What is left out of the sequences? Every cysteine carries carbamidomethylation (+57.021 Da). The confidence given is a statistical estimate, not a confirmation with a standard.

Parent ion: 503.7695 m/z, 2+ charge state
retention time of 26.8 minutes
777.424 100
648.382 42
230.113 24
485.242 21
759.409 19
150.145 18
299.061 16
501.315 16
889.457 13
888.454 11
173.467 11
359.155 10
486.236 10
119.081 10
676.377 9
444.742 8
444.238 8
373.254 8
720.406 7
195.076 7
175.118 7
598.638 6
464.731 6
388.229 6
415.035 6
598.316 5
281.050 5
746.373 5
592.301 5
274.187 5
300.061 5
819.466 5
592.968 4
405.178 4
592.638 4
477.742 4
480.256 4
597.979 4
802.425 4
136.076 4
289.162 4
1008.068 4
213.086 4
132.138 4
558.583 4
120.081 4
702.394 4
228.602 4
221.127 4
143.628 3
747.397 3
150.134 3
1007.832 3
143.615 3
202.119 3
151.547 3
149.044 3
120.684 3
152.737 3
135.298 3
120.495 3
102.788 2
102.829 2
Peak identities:
| m/z | ion |
|---|---|
| 175.118 | y(1) +R |
| 274.187 | y(2) +V |
| 373.254 | y(3) +V |
| 501.315 | y(4) +Q |
| 648.382 | y(5) +F |
| 777.424 | y(6) +E |
| 230.113 | b(2) +TQ |
| 359.155 | b(3) +E |
| 759.409 | y(6)-H2O |
| 888.454 | y(7)-NH3 |
| 444.238 | y(7)-H2O++ |
| 213.086 | b(2)-NH3 |
| 202.119 | a(2) |
| 405.178 | internal-QEF |
| 120.081 | F immonium |
| 444.742 | y(7)-H2O++ isotope |
Leading candidate: TQEFQVVR
Match confidence: very strong, 99%
PTMs: none
Molecular formula: C44H71N13O14
Theoretical neutral mass: 1005.5243 Da
Intensity explained: 50%
Cleavages seen: 6 of 7
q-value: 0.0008
Protein match: Phenylalanine--tRNA ligase beta subunit (frs1, B6K1U5)
Position in protein: 433-440
Species: Schizosaccharomyces japonicus
Measured neutral mass: 1005.524 Da
Stretches of unproven order: T1-Q2

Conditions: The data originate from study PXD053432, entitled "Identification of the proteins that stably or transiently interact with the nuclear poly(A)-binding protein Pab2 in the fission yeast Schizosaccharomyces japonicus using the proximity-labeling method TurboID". This one is from Schizosaccharomyces japonicus. Experimental condition: material: vegetative cells; genotype: parental strain (untagged); treatment: no bait (parental control); extract: streptavidin enrichment of biotinylated proteins. The digestion used trypsin. Spectra were recorded on Orbitrap Fusion using HCD fragmentation.